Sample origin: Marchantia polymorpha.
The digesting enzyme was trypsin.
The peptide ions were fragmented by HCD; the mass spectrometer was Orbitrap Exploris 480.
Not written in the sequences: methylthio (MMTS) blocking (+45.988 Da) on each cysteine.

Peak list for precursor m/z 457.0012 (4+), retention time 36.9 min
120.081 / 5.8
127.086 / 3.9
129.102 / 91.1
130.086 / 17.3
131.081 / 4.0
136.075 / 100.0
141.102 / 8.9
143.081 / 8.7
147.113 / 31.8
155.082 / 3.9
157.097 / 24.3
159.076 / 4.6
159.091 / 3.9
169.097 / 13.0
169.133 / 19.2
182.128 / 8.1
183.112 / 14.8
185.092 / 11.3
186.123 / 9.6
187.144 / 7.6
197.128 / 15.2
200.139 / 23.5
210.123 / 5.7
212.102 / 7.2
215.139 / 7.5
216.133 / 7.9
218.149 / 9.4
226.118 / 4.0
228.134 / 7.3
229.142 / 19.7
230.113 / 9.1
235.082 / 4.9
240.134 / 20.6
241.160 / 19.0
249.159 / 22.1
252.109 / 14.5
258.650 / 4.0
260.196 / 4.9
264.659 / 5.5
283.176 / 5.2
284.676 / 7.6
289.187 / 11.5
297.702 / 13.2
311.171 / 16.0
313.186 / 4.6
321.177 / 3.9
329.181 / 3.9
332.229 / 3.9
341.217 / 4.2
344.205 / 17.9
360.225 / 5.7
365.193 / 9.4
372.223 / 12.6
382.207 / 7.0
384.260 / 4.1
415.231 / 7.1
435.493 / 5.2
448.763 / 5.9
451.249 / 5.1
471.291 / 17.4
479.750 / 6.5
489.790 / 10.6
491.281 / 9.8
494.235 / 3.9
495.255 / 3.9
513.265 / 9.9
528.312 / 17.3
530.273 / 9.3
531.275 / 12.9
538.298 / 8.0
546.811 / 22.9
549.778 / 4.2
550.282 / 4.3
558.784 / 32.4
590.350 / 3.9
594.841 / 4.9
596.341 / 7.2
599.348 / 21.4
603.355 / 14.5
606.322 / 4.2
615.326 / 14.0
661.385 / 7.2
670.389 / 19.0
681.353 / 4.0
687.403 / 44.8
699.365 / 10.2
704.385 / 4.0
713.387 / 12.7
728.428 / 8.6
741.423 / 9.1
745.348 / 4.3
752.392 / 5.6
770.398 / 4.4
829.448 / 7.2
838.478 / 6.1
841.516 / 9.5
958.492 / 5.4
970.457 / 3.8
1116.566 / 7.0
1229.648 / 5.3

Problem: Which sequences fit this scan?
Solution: SPSKPVLGTESDRVPGAK (99%)

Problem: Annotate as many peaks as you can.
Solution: y1-H2O 129.102; y1-NH3 130.086; y1 147.113; a2 157.097; b2 185.092; y2-H2O 200.139; y2 218.149; PGA internal 226.118; b5-H2O²⁺ 240.134; PSK internal 313.186; y4 372.223; b4-H2O 382.207; y8²⁺ 415.231; y5 471.291; y9²⁺ 479.750; y10²⁺ 530.273; y11-H2O²⁺ 549.778; y11-H2O²⁺ isotope 550.282; y11²⁺ 558.784; b6 596.341; y12-H2O²⁺ 606.322; y12²⁺ 615.326; y14-H2O²⁺ 704.385; y14²⁺ 713.387; y8 829.448; y9 958.492; y11 1116.566; y12 1229.648
Apparently also in the isolation window: LTTQSPAAAAPAAAK (3+, m/z 456.92): b2 215.139; y3 289.187; y4 360.225; y6 528.312; b5 531.275; y7 599.348; y8 670.389; b7 699.365; y9 741.423; b8 770.398; y10 838.478